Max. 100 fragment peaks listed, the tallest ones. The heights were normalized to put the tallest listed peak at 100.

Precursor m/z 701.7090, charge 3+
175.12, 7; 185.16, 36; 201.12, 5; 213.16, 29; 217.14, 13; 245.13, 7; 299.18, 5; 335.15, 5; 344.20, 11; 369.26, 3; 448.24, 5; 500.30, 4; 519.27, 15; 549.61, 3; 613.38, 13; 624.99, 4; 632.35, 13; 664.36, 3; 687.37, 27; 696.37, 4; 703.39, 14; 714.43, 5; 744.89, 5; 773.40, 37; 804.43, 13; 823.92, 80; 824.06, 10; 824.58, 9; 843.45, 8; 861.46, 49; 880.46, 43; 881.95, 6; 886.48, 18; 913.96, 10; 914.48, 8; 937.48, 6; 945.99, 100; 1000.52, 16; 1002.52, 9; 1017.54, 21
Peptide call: VIMITGDNK[+114.0429]GTAIAIC[+57.0215]RR [confident]
Calculated mass: 2102.1089 Da
Precursor error: -1.8 ppm
Bonds covered: 9 of 17
Source protein: Sarcoplasmic/endoplasmic reticulum calcium ATPase 1 (Atp2a1, Q8R429)
Protein positions: 621-638
Species: Mus musculus
Order not fixed by the main ion series: N8-K9, G10-R17
Fragment ions: y16^2 at 945.99, y14^2 at 823.92, y15^2 at 880.46, y13^2 at 773.40, a2 at 185.16, b2 at 213.16, y11^2 at 687.37, y9 at 1017.54, y9-NH3 at 1000.52, int(IM-CO) at 217.14, b3 at 344.20, y17^2 at 1002.52, int(IM) at 245.13, y1 at 175.12, y16-NH3^2 at 937.48, y12^2 at 744.89

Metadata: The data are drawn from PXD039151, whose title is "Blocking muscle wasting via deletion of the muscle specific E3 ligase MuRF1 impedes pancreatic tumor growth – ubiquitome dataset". Taxon: Mus musculus. Recorded for this sample: material: tibialis anterior muscle (pooled); extract: diGly (K-ε-GG) ubiquitin remnant peptide enrichment. Protease: trypsin. Run on Orbitrap Fusion Lumos, fragmented with HCD.